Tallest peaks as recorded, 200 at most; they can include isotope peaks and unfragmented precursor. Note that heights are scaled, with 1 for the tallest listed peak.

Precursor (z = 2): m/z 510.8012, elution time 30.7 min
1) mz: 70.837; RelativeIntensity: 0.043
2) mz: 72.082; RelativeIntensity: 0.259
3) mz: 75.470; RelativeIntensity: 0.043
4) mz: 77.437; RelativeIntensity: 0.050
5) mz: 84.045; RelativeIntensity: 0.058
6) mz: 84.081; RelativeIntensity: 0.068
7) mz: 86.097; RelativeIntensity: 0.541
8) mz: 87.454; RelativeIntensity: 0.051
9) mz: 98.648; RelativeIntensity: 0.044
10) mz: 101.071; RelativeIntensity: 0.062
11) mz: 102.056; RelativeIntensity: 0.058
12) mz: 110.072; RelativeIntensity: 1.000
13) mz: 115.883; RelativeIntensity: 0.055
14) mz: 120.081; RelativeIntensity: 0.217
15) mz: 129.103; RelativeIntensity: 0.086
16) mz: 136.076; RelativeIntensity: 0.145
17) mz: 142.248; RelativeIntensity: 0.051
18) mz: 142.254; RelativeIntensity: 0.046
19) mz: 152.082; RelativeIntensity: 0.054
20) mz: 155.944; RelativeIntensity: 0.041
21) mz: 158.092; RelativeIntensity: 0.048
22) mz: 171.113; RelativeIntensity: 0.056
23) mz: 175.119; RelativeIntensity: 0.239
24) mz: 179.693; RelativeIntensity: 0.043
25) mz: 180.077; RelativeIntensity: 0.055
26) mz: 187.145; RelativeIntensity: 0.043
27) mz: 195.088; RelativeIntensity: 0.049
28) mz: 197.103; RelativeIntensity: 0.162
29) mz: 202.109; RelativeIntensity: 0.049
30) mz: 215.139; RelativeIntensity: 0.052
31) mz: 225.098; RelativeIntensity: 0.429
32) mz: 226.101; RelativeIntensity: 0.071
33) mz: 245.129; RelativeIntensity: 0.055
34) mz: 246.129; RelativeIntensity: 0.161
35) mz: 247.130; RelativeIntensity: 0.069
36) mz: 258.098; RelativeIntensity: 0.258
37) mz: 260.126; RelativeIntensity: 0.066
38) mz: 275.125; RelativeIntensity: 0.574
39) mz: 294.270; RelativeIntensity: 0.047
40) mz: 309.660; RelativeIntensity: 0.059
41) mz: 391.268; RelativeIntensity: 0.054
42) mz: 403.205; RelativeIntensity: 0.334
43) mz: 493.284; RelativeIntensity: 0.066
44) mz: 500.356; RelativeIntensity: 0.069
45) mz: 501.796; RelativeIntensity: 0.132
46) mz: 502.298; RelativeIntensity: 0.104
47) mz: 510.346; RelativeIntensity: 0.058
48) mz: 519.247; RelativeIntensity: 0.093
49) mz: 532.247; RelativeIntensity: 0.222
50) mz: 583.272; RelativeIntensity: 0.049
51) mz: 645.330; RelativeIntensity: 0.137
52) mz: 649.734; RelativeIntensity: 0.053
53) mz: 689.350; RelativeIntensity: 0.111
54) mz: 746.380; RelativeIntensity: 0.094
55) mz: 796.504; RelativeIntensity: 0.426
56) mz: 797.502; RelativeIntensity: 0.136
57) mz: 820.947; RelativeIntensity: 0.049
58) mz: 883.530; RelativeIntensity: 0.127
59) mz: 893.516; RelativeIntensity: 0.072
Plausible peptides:
1) HSPAQVLLR (confidence 0.98)
Chemical formula: C45H77N15O12 | Monoisotopic mass: 1019.5876 Da | Bond coverage: 4 of 8 | Order not shown by the fragments: P3-Q5, V6-L8
Peak assignments: 72.08 [imm(V)], 84.05 [imm(Q-NH3)], 86.10 [imm(L/I)], 101.07 [imm(Q)], 110.07 [imm(H)], 158.09 [y1-NH3], 175.12 [y1], 197.10 [a2], 225.10 [b2], 226.10 [b2+i], 500.36 [y4], 501.80 [precursor-H2O(2+)], 502.30 [precursor-H2O(2+)+i], 796.50 [y7], 797.50 [y7+i], 883.53 [y8]

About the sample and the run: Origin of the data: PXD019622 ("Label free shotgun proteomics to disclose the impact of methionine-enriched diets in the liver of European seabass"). Taxonomy: Dicentrarchus labrax. Sample details: material: liver; time: 85 days of feeding. The protease here was trypsin. Acquisition instrument: Q Exactive.